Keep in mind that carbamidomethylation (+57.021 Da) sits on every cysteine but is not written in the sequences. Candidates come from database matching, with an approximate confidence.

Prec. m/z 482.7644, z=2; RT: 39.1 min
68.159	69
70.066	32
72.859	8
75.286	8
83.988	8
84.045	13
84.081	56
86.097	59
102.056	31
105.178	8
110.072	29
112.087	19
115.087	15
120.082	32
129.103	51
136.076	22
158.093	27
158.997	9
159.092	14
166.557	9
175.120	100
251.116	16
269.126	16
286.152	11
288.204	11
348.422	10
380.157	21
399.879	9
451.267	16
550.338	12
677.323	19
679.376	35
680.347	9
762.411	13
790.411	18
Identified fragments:
175.12 y1
288.20 y2
451.27 y3
550.34 y4
679.38 y5
286.15 b2
677.32 b5
790.41 b6
158.09 y1-NH3
269.13 b2-NH3
102.06 a1
762.41 a6
84.05 immonium E-H2O
86.10 immonium L/I
112.09 immonium R-NH3
136.08 immonium Y
Best candidate: EREVYLR
Confidence: 99%
Molecular formula: C42H69N13O13 | Calculated mass: 963.5138 Da | Mass error: +0.5 ppm | Bonds covered: 5 of 6 | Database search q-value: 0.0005 | Protein match: Pentacotripeptide-repeat region of PRORP domain-containing protein (LtaPh_2904451, A0A640KL19) | Residues: 55-61 | Order taken from the database: E1-R2

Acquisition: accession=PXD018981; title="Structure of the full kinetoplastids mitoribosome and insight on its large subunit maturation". The study covers Leishmania tarentolae and Trypanosoma cruzi cruzi. Proteolytic enzyme: trypsin. Note that the instrument was Q Exactive.